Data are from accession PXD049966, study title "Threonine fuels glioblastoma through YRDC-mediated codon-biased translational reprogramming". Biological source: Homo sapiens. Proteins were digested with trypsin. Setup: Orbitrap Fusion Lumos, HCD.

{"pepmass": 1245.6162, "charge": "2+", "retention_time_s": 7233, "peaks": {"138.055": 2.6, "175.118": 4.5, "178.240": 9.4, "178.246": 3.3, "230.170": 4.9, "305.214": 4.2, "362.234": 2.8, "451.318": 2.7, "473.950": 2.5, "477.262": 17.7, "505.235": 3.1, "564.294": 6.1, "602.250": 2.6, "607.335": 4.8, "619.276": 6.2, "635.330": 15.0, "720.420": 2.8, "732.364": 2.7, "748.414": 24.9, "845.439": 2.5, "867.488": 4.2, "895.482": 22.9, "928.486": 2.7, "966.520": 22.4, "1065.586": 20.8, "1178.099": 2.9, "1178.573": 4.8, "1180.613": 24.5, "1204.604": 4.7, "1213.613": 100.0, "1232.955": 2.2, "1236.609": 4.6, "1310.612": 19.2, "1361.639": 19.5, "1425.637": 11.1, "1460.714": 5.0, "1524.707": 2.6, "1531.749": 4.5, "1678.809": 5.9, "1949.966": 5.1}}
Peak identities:
* 175.118 = y1 +R
* 505.235 = y5
* 619.276 = y6 +N
* 732.364 = y7 +I
* 845.439 = y8 +L
* 1310.612 = y12
* 1425.637 = y13 +N[Deamidated]
* 1524.707 = y14 +V
* 362.234 = b1 +[TMTpro]-G
* 477.262 = b2 +D
* 564.294 = b3 +S
* 635.330 = b4 +A
* 748.414 = b5 +L
* 895.482 = b6 +F
* 966.520 = b7 +A
* 1065.586 = b8 +V
* 1180.613 = b9 +N[Deamidated]
* 602.250 = y6-NH3
* 928.486 = y9-CH4SO
* 1361.639 = y13-CH4SO
* 1460.714 = y14-CH4SO
* 1531.749 = y15-CH4SO
* 1678.809 = y16-CH4SO
* 1949.966 = y19-CH4SO
* 607.335 = a4
* 720.420 = a5
* 867.488 = a6
* 1213.613 = precursor-CH4SO^2+
* 1236.609 = precursor-H2O^2+
* 305.214 = intact tag
Candidates, best first:
- [TMTpro]-GDSALFAVN[Deamidated]GFNM[Oxidation]LINGGSER, 0.99
Modifications: a TMTpro tag on the N-terminus, deamidation on N9 and oxidation on M13; Formula: C101[13C]7H169N27[15N]2O36S; Mass error: -0.1 ppm; Intensity explained: 90%; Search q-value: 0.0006; Organism: Homo sapiens; Precursor neutral mass: 2489.218 Da